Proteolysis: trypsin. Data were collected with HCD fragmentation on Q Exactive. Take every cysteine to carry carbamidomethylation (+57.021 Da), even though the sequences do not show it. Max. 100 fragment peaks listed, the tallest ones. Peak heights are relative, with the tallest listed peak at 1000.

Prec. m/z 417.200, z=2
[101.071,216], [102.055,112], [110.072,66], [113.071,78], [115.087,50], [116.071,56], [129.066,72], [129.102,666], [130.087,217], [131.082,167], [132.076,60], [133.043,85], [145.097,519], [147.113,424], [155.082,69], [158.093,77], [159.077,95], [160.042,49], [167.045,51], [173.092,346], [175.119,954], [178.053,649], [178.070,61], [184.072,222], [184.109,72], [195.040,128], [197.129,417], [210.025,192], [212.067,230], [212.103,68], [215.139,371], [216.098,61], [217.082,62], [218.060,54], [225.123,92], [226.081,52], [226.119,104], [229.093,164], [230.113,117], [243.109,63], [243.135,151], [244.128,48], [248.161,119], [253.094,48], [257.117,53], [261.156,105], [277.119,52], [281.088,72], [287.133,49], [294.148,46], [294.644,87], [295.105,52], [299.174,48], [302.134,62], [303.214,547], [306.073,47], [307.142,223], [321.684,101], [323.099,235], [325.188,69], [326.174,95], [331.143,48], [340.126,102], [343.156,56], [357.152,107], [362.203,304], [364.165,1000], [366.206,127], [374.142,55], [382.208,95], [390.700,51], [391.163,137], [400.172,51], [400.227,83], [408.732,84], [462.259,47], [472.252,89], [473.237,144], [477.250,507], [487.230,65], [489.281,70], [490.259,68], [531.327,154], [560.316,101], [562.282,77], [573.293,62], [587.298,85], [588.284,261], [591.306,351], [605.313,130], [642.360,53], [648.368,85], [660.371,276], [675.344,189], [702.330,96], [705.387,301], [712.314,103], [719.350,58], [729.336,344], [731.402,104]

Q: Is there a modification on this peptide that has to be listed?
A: No, there is none to report.

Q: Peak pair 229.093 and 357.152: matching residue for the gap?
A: The separation is 128.059, consistent with glutamine (Q) at residue mass 128.059.

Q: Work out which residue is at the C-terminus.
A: Lysine (K)

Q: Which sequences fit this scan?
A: NNQIGCK
Confidence: confident
Other candidates: n/a

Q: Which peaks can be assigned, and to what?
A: 101.071 imm(Q), 129.102 y1-H2O, 130.087 y1-NH3, 133.043 imm(C(cam)), 147.113 y1, 212.067 b2-NH3, 229.093 b2, 294.644 y5-NH3^2, 299.174 QIG internal, 307.142 y2, 331.143 IGC internal, 340.126 b3-NH3, 357.152 b3, 364.165 y3, 477.250 y4, 588.284 y5-NH3, 605.313 y5, 702.330 y6-NH3, 719.350 y6

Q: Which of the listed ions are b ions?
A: b2 and b3.